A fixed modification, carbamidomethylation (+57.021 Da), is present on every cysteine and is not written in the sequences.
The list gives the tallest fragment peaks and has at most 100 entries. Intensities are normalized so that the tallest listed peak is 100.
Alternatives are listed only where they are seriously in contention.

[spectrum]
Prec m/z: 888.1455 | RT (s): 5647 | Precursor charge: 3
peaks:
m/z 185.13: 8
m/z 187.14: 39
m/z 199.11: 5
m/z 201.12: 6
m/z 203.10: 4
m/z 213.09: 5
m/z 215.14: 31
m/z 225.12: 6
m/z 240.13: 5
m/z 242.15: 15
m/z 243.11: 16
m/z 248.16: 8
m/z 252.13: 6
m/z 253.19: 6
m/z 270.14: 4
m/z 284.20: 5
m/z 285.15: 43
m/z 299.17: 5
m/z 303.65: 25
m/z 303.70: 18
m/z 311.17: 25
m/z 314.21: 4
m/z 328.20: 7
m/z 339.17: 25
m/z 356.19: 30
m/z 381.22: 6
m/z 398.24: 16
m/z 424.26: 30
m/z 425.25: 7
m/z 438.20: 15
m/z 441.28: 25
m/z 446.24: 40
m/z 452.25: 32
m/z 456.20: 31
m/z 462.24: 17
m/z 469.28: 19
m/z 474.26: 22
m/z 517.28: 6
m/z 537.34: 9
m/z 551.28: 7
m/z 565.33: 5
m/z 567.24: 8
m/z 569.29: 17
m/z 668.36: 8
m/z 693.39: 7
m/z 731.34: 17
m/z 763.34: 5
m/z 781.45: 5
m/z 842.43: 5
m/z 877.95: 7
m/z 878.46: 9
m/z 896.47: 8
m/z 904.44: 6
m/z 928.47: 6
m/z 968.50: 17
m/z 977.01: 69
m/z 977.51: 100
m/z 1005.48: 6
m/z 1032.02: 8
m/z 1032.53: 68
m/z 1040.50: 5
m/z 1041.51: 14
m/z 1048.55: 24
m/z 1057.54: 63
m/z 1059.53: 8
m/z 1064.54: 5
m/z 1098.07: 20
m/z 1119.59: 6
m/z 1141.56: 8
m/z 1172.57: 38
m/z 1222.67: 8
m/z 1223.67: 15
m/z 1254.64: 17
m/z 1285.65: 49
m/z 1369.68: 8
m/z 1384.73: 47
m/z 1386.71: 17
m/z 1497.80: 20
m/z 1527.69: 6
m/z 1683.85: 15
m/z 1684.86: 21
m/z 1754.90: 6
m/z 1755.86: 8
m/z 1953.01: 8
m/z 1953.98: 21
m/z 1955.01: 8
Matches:
1. LANGLLQPTAGEIVIN[Deamidated]GLRPCPETK 0.99
Modified residues: deamidation on N16
Formula: C116H196N32O37S
Mass error: -0.5 ppm
Share of listed intensity explained: 61%
Cleavages seen: 16 of 24
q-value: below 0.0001
From protein: ABC transporter ATP-binding protein (IGS65_002335, A0AAX1K3Q0)
Position in protein: 52-76
Organism: Streptococcus mutans
Observed mass: 2661.415 Da
Fragment ions: 248.16 is y2, 474.26 is y4, 731.34 is y6, 1057.54 is y9, 1172.57 is y10, 1285.65 is y11, 1384.73 is y12, 1497.80 is y13, 1683.85 is y15, 842.43 is y15(2+), 1754.90 is y16, 877.95 is y16(2+), 928.47 is y17(2+), 1953.01 is y18, 977.01 is y18(2+), 185.13 is b2, 299.17 is b3, 356.19 is b4, 469.28 is b5, 1040.50 is y9-NH3, 968.50 is y18-NH3(2+), 1032.02 is y19-H2O(2+), 1032.53 is y19-NH3(2+), 339.17 is b4-NH3, 452.25 is b5-NH3, 565.33 is b6-NH3, 693.39 is b7-NH3, 328.20 is a4, 441.28 is a5, 199.11 is int(PT), 242.15 is int(LQ), 243.11 is int(ANG), 252.13 is int(PTA-H2O), 270.14 is int(PTA), 284.20 is int(GLL), 285.15 is int(NGL), 398.24 is int(NGLL), 569.29 is int(PTAGEI), 878.46 is y16(2+) isotope, 977.51 is y18(2+) isotope, 1684.86 is y15 isotope

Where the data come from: Sample source (organism): Streptococcus mutans serotype C. The proteins had been digested by trypsin. Data were collected on Q Exactive HF.